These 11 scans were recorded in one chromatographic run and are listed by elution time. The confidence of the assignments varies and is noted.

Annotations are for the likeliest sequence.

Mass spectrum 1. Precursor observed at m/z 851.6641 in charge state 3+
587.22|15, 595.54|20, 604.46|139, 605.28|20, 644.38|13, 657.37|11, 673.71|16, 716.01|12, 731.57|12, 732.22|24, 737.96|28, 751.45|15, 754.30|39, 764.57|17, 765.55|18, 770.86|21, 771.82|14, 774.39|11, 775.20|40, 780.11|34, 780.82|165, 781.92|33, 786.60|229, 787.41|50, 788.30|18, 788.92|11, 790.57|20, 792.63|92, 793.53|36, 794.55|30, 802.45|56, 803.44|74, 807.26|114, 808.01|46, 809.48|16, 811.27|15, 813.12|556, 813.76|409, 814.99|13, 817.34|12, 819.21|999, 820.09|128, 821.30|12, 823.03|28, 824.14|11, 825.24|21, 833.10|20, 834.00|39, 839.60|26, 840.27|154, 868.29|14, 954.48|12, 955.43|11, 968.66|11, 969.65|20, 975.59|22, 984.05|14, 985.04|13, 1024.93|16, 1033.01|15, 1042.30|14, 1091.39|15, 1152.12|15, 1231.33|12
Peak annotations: {"604.46": "y11++", "770.86": "y20+++", "813.76": "y21+++", "819.21": "parent-H3PO4+++", "823.03": "y15-H3PO4++"}
Top candidate: NEEDEGHS[+79.9663]NSS[+79.9663]PRHTEAAAAQR
Assignment confidence: 70%
Alternatives: NEEDEGHS[+79.9663]NS[+79.9663]SPRHTEAAAAQR (confidence 15%); NEEDEGHSNS[+79.9663]S[+79.9663]PRHTEAAAAQR (confidence 10%)
Positional isomers that this scan does not fully resolve.
Source protein: Heterogeneous nuclear ribonucleoprotein D0 (Hnrnpd, Q60668)

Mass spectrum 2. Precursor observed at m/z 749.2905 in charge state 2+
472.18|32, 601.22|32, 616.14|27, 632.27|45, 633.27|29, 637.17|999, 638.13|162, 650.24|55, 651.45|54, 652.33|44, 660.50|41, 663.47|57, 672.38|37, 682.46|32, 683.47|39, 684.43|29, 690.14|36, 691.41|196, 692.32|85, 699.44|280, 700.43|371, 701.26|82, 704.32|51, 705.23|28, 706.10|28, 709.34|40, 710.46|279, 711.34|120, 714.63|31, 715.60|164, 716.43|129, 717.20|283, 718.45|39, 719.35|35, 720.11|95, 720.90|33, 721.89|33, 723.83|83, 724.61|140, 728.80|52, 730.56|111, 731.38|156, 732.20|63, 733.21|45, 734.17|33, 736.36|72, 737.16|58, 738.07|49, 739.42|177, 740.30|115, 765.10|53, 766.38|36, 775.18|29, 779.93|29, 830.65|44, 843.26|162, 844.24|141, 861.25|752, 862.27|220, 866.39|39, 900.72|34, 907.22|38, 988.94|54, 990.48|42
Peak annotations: {"632.27": "b6", "637.17": "y5", "638.13": "y5 13C", "700.43": "parent-H3PO4++", "843.26": "b8-H2O", "861.25": "b8", "862.27": "b8 13C", "866.39": "y7"}
Top candidate: TSDVNDTQPPQS[+79.9663]E
Assignment confidence: 90%
Alternatives: none in contention
Bonds covered: 2 of 12
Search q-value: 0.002
Source protein: Myosin-10 (Myh10, Q61879)
Order not shown by the fragments: T1-D6, T7-Q8, P9-E13

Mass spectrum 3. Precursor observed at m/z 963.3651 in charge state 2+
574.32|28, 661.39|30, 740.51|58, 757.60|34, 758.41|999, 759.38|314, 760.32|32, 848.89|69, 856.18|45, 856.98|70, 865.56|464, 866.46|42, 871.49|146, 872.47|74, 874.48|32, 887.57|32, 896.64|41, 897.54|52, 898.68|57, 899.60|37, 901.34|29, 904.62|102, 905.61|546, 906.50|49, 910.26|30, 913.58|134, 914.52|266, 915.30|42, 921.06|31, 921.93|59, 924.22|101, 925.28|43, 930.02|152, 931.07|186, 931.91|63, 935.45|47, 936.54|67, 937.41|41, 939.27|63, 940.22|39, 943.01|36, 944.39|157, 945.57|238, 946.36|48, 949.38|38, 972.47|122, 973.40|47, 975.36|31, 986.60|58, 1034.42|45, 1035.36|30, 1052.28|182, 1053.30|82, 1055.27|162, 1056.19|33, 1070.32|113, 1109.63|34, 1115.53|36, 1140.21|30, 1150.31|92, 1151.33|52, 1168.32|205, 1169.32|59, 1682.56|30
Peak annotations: {"574.32": "y5", "661.39": "y6", "740.51": "y7-H2O", "758.41": "y7", "759.38": "y7 13C", "848.89": "y14++", "871.49": "y8", "872.47": "y8 13C", "914.52": "parent-H3PO4++", "986.60": "y9", "1055.27": "b8", "1056.19": "b8 13C", "1070.32": "b9-H3PO4", "1115.53": "y10", "1150.31": "b9-H2O", "1168.32": "b9", "1169.32": "b9 13C", "1682.56": "b14"}
Top candidate: TQS[+79.9663]SS[+79.9663]C[+57.0215]EDLPSTTQPK
Assignment confidence: 35%
Alternatives: TQS[+79.9663]S[+79.9663]SC[+57.0215]EDLPSTTQPK (confidence 30%); TQSS[+79.9663]S[+79.9663]C[+57.0215]EDLPSTTQPK (confidence 20%)
Positional isomers that this scan does not fully resolve.
Source protein: Isoform 3 of Peripheral plasma membrane protein CASK (Cask, O70589-3)

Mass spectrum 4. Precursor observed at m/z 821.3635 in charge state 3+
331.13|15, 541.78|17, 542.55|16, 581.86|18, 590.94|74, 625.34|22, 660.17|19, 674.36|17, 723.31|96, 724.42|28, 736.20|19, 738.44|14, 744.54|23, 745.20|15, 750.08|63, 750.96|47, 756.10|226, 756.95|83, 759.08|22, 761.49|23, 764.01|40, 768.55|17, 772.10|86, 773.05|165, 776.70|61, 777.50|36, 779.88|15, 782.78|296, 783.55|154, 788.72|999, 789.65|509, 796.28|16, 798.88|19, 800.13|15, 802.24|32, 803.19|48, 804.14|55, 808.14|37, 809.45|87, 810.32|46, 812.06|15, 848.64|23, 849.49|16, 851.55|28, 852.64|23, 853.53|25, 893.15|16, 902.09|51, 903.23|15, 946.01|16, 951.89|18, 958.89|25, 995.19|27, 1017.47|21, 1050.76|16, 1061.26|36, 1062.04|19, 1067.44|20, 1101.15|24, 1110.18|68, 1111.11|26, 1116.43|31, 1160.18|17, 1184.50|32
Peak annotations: {"590.94": "y11++", "625.34": "y12-H3PO4++", "759.08": "y15-H3PO4++", "761.49": "b7", "773.05": "b22+++", "788.72": "parent-H3PO4+++", "808.14": "y15++", "851.55": "y16++", "902.09": "y17++", "995.19": "y19++", "1017.47": "b20-H3PO4++", "1061.26": "y21-H3PO4++", "1184.50": "b12-H3PO4"}
Top candidate: DKTESVTSGPLS[+79.9663]PEGSPSKS[+79.9663]PSK
Assignment confidence: 45%
Alternatives: DKTESVTSGPLS[+79.9663]PEGSPS[+79.9663]KSPSK (confidence 20%); DKTESVTSGPLS[+79.9663]PEGS[+79.9663]PSKSPSK (confidence 20%)
Positional isomers that this scan does not fully resolve.
Source protein: Beta-adducin (Add2, Q9QYB8)

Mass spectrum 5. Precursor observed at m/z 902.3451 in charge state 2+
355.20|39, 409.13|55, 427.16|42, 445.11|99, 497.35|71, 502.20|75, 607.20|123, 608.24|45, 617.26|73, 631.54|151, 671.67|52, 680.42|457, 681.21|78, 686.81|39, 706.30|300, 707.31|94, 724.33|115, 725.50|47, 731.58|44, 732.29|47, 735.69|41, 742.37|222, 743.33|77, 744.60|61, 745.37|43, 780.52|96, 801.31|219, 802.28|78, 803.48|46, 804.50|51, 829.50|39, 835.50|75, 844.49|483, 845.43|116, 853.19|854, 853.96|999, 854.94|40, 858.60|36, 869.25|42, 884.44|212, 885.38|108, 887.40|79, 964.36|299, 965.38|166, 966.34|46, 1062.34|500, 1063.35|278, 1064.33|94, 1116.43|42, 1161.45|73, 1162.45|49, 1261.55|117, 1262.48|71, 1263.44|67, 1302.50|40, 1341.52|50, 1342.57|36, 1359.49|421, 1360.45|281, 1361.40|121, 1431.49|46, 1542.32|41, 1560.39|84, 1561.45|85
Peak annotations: {"355.20": "y3-H2O", "427.16": "b4-H2O", "445.11": "b4", "502.20": "y4", "617.26": "y5", "631.54": "y11-H3PO4++ or y10++", "680.42": "y11++", "724.33": "b7-H2O", "725.50": "b7-H2O 13C", "732.29": "y6", "742.37": "b7", "743.33": "b7 13C", "801.31": "y7-H3PO4", "802.28": "y7-H3PO4 13C", "853.19": "parent-H3PO4++", "887.40": "b8-H2O", "964.36": "y8-H3PO4", "965.38": "y8-H3PO4 13C", "1062.34": "y8", "1161.45": "y9", "1162.45": "y9 13C", "1261.55": "y11-H3PO4", "1302.50": "b11", "1341.52": "y11-H2O", "1359.49": "y11", "1360.45": "y11 13C", "1431.49": "b12", "1560.39": "b13", "1561.45": "b13 13C"}
Top candidate: EGEEPTVYS[+79.9663]DDEEPK
Assignment confidence: 99%
Alternatives: none in contention
Bonds covered: 8 of 14
Source protein: Membrane-associated progesterone receptor component 1 (Pgrmc1, O55022)
Order not shown by the fragments: E1-E4, P5-T6, Y8-S9, P14-K15

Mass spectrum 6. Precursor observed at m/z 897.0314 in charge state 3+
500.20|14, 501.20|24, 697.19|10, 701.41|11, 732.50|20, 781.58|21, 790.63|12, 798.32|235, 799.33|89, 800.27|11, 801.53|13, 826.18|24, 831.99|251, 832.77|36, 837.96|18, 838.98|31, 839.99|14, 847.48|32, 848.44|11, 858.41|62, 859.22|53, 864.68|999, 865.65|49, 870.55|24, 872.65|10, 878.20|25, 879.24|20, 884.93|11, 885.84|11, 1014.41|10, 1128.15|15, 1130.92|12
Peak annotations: {"781.58": "y14++", "831.99": "b16-H3PO4++", "847.48": "y16-H3PO4++", "864.68": "parent-H3PO4+++"}
Top candidate: TGES[+79.9663]ARSEDDAAS[+79.9663]GEHDIQIEGVR
Assignment confidence: 35%
Alternatives: T[+79.9663]GESARSEDDAAS[+79.9663]GEHDIQIEGVR (confidence 25%); TGESARS[+79.9663]EDDAAS[+79.9663]GEHDIQIEGVR (confidence 25%)
Positional isomers that this scan does not fully resolve.
Source protein: Synaptic vesicle 2-related protein (Svop, Q8BFT9)

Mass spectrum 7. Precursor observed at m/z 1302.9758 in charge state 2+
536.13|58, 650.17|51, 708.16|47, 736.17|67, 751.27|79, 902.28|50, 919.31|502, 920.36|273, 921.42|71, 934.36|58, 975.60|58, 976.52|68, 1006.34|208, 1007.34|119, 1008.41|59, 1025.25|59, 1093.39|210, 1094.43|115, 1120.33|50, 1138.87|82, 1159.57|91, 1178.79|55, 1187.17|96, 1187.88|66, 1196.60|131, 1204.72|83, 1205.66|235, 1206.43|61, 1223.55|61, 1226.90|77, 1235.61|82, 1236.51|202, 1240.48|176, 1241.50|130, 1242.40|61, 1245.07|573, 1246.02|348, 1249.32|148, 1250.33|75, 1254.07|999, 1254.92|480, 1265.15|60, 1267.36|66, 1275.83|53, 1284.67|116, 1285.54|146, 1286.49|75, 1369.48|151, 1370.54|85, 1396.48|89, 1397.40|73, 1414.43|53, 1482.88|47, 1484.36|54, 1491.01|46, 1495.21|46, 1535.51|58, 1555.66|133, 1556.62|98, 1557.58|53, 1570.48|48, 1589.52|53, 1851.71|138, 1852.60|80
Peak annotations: {"536.13": "y5", "650.17": "y6", "736.17": "b6-H2O", "751.27": "y7", "902.28": "y9-NH3", "919.31": "y9", "920.36": "y9 13C", "1006.34": "y10", "1007.34": "y10 13C", "1093.39": "y11", "1094.43": "y11 13C", "1138.87": "y21-H3PO4++", "1187.88": "y21++", "1223.55": "y12-NH3", "1240.48": "y12", "1241.50": "y12 13C", "1254.07": "parent-H3PO4++", "1267.36": "b11-H3PO4", "1369.48": "y13", "1370.54": "y13 13C", "1414.43": "b12-H3PO4", "1484.36": "a12", "1555.66": "y15", "1556.62": "y15 13C", "1851.71": "y17", "1852.60": "y17 13C"}
Top candidate: ETC[+57.0215]S[+79.9663]PVS[+79.9663]EGEEFSSPATNTC[+57.0215]GAK
Assignment confidence: 90%
Alternatives: none in contention
Bonds covered: 11 of 22
Source protein: Solute carrier family 7 member 14 (Slc7a14, Q8BXR1)
Order not shown by the fragments: E1-T2, C3-V6, S7-E8, G9-E10, P15-A16, T19-K23

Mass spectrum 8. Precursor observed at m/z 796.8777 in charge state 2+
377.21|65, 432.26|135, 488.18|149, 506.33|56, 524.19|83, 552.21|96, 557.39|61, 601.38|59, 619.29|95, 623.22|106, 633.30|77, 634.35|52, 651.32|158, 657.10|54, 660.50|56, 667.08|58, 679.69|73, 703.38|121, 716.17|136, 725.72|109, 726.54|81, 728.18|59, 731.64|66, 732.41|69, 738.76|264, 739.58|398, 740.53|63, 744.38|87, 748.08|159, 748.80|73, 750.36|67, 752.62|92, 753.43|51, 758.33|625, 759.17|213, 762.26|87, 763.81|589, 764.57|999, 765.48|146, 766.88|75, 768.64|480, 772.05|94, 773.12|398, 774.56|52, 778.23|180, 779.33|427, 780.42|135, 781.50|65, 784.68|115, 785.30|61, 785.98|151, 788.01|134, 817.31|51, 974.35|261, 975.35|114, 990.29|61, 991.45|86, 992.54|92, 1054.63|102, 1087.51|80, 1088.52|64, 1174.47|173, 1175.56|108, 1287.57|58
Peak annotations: {"377.21": "y3", "488.18": "b5-H2O", "506.33": "b5", "601.38": "b6-H2O", "619.29": "b6", "657.10": "y5", "660.50": "y6-H3PO4", "679.69": "y12++", "748.08": "parent-H3PO4++", "758.33": "y6", "759.17": "y6 13C", "788.01": "parent-H2O++", "817.31": "b8-H2O", "974.35": "y8", "975.35": "y8 13C", "1087.51": "y9", "1088.52": "y9 13C", "1174.47": "y10", "1175.56": "y10 13C", "1287.57": "y11"}
Top candidate: YAALSLSETS[+79.9663]LTEK
Assignment confidence: 55%
Alternatives: YAALSLSET[+79.9663]SLTEK (confidence 20%); YAALSLSETSLT[+79.9663]EK (confidence 10%); YAALSLS[+79.9663]ETSLTEK (confidence 10%)
Positional isomers that this scan does not fully resolve.
Source protein: Apical junction component 1 homolog (Ajm1, A2AJA9)

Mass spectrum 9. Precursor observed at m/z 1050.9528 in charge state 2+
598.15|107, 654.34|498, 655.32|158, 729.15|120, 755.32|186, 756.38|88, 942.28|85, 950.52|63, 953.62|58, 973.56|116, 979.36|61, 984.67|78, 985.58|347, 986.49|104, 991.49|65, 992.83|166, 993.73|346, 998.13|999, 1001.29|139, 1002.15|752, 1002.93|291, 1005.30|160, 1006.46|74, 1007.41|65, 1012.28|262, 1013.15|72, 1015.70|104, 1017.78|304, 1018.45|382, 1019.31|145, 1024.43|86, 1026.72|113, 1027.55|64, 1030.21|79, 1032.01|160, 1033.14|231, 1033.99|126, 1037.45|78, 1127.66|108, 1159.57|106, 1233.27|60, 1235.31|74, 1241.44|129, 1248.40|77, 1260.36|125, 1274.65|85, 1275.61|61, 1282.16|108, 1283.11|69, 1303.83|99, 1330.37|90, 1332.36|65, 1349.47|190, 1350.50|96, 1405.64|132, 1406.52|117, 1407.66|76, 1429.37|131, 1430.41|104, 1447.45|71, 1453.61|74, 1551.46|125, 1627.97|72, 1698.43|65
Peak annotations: {"598.15": "b7-H3PO4", "654.34": "y6", "655.32": "y6 13C", "729.15": "b8-H3PO4", "755.32": "y7", "756.38": "y7 13C", "942.28": "b9", "985.58": "y9", "986.49": "y9 13C", "1002.15": "parent-H3PO4++", "1015.70": "y19++", "1018.45": "b11-H3PO4", "1019.31": "b11-H3PO4 13C", "1159.57": "y11", "1248.40": "b13-H3PO4", "1274.65": "y12", "1275.61": "y12 13C", "1349.47": "b14-H3PO4", "1350.50": "b14-H3PO4 13C", "1405.64": "y13", "1406.52": "y13 13C", "1429.37": "b14-H2O", "1430.41": "b14-H2O 13C", "1447.45": "b14"}
Top candidate: AGS[+79.9663]DGDIMDSSTETPPISIK
Assignment confidence: 90%
Alternatives: none in contention
Bonds covered: 7 of 19
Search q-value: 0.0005
Source protein: Capping protein, Arp2/3 and myosin-I linker protein 2 (Carmil2, Q3V3V9)
Order not shown by the fragments: G2-I7, T12-E13, P15-K20

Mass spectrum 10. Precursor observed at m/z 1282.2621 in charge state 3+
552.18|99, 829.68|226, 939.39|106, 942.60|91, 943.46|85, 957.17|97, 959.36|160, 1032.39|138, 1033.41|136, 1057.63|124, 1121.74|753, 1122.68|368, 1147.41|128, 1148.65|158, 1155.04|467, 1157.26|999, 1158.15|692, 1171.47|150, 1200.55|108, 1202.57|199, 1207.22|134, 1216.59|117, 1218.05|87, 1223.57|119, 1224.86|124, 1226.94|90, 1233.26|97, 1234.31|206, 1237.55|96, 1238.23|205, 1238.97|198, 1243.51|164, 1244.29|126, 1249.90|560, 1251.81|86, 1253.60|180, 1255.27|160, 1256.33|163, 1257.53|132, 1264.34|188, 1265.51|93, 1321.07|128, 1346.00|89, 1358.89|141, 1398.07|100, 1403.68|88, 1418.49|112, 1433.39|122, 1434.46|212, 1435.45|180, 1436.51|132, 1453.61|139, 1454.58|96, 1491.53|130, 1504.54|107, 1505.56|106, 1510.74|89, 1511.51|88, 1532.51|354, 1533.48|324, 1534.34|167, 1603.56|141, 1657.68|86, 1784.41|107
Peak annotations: {"829.68": "y16++", "959.36": "y19++", "1032.39": "y9-H2O", "1121.74": "y22++", "1157.26": "y23++", "1202.57": "y11-H2O", "1249.90": "parent-H3PO4+++", "1256.33": "y25++", "1321.07": "y26++", "1398.07": "b29++", "1433.39": "b14", "1532.51": "b15 or y30++", "1603.56": "b16", "1657.68": "y16"}
Top candidate: LAS[+79.9663]PSGSTS[+79.9663]SGLEVVAPEVTSAPVSGPGILDDSATIC[+57.0215]R
Assignment confidence: 10%
Alternatives: LAS[+79.9663]PSGSTSS[+79.9663]GLEVVAPEVTSAPVSGPGILDDSATIC[+57.0215]R (confidence 10%); LAS[+79.9663]PSGS[+79.9663]TSSGLEVVAPEVTSAPVSGPGILDDSATIC[+57.0215]R (confidence 5%); LAS[+79.9663]PS[+79.9663]GSTSSGLEVVAPEVTSAPVSGPGILDDSATIC[+57.0215]R (confidence 5%)
Positional isomers that this scan does not fully resolve.

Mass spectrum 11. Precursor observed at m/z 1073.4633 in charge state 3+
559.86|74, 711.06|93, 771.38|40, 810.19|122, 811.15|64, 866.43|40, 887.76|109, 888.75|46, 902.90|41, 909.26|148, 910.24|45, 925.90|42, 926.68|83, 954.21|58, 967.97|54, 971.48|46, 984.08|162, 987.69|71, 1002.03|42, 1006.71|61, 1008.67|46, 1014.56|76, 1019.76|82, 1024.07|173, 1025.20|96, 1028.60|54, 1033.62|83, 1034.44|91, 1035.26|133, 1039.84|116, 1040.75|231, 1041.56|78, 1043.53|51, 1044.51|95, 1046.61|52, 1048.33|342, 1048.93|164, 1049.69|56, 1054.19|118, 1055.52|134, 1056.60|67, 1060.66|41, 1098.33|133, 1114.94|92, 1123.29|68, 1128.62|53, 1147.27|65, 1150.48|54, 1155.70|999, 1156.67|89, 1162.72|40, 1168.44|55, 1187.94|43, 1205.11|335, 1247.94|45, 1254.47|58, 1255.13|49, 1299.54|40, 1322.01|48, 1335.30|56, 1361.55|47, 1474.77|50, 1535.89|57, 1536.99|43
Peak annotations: {"559.86": "y10++", "711.06": "b6", "810.19": "b7", "909.26": "b8", "910.24": "b8 13C", "926.68": "y16++", "984.08": "y17++", "1002.03": "b18-H3PO4++", "1024.07": "b9", "1025.20": "b9 13C", "1039.84": "y18-H2O++ or y18-NH3++", "1040.75": "parent-H3PO4+++", "1043.53": "y9-H2O", "1044.51": "y9-NH3", "1048.33": "y18++", "1098.33": "y19++", "1123.29": "b10", "1155.70": "y20++", "1205.11": "y21++"}
Top candidate: [-17.0265]-QDS[+79.9663]DSDVVDVEDTEQDFIGEDHPVVIPR
Assignment confidence: 45%
Alternatives: [-17.0265]-QDSDS[+79.9663]DVVDVEDTEQDFIGEDHPVVIPR (confidence 40%)
Positional isomers that this scan does not fully resolve.
Source protein: Calmodulin-regulated spectrin-associated protein 1 (Camsap1, A2AHC3)

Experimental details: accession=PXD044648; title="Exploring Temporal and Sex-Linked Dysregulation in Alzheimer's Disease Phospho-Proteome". Organism of origin: Mus musculus. Conditions of this sample: material: hippocampus; time: 9 months of age; extract: TiO2-enriched phosphopeptides. The proteins were cleaved with trypsin. The instrument in this experiment was LTQ Orbitrap Elite; ions were fragmented by CID. Fragment m/z values are accurate only to about 0.5.